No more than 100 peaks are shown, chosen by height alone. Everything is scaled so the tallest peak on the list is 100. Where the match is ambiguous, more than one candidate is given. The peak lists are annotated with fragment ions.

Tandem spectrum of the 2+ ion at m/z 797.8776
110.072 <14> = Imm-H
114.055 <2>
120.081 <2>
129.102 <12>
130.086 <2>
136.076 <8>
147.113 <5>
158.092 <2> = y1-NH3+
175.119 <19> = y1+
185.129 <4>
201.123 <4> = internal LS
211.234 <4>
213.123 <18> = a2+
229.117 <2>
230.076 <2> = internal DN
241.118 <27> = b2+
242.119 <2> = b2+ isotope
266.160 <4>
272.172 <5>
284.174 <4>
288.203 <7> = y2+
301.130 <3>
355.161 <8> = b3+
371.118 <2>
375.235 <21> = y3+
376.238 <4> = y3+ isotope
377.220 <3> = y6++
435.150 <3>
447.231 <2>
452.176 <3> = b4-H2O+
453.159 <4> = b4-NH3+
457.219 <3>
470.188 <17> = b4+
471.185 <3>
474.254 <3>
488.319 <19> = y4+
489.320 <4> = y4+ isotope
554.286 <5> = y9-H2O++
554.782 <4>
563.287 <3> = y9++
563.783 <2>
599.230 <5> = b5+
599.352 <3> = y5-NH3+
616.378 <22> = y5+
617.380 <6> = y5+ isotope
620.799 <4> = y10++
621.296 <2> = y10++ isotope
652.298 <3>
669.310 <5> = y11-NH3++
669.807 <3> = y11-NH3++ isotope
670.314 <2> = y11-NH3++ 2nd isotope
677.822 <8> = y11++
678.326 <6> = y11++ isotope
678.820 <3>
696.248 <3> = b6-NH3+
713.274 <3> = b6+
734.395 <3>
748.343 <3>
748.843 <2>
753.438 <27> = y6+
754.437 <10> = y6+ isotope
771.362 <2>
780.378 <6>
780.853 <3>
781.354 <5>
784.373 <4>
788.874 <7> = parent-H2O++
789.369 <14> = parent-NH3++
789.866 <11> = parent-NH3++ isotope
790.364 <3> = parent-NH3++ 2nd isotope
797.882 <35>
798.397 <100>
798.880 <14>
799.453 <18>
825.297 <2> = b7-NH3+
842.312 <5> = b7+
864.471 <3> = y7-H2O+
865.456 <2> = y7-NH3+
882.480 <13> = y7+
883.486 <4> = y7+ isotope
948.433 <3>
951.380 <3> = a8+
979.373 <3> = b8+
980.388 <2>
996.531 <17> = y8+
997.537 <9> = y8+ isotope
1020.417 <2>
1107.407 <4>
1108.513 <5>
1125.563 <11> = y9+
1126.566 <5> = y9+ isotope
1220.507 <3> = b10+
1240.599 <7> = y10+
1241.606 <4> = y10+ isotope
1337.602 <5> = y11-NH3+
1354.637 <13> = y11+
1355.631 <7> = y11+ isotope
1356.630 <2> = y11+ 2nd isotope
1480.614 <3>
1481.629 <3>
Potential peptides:
1) [+26.0157]-VDNDENEHQLSLR (65%)

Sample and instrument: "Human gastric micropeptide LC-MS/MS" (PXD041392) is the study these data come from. The sample was sourced from Homo sapiens. Recorded for this sample: extract: 3-10 kDa ultrafiltration fraction. Digestion protease: trypsin. Instrument: Orbitrap Fusion Lumos (fragmentation by HCD).